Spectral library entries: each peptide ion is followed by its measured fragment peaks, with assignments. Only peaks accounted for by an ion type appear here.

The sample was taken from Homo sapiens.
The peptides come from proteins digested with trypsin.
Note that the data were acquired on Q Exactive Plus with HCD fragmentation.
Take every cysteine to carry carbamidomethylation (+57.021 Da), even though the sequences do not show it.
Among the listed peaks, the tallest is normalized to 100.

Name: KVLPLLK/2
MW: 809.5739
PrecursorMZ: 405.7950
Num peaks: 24
101.108 4 a1
129.102 100 y1-18
130.086 32 y1-17
147.113 45 y1
210.160 5 b2-18
211.144 46 b2-17
228.170 4 b2
242.188 5 y2-18
260.196 27 y2
310.213 5 internal VLP
323.244 6 b3-18
324.227 45 b3-17
341.255 8 b3
373.281 4 y3
397.281 10 prec-17^2
423.295 5 internal VLPL
437.311 8 internal LPLL
438.307 6 b4
470.333 56 y4
523.396 5 a5
534.368 7 b5-17
551.389 9 b5
583.417 31 y5
682.485 27 y6
P(correct): 0.99